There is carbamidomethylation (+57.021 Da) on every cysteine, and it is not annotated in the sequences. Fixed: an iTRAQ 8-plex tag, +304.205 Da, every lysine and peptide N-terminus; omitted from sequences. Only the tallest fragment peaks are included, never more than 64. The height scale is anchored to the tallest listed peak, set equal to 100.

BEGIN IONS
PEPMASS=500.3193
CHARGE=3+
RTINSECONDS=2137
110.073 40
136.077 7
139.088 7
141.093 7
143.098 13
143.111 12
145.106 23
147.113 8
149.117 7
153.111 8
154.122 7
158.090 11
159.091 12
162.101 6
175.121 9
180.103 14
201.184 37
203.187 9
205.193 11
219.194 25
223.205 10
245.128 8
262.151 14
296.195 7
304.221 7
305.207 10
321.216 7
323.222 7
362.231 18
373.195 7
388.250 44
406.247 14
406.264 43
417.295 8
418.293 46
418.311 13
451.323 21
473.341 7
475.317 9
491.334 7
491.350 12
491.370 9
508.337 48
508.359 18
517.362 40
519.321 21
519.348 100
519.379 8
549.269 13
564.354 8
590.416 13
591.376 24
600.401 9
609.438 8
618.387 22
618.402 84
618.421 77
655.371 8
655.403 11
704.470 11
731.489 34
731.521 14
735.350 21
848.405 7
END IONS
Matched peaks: {"451.32": "y1 +K", "508.34": "y2 +G", "655.37": "y3 +M[+15.9949]", "406.26": "b1 +T", "519.35": "b2 +L", "618.42": "b3 +V", "731.49": "b4 +L", "704.47": "y4-64", "600.40": "b3-18", "491.35": "a2", "590.42": "a3"}
Peptide candidates: {"TLVLLM[+15.9949]GK": 0.99}
Elemental formula: C54[13C]14H123N15[15N]2O17S
Monoisotopic mass: 1497.9414 Da
Precursor mass error: -3.5 ppm
Explained intensity: 31%
Bonds covered: 7 of 7
Neutral mass: 1497.936 Da
Order not fixed by the main ion series: none

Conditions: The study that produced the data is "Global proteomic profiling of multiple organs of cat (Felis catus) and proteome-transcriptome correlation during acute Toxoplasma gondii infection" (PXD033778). The sample is from Felis catus. Experimental condition: time: 7 days post-infection. The digesting enzyme was trypsin. Instrument of acquisition: TripleTOF 5600.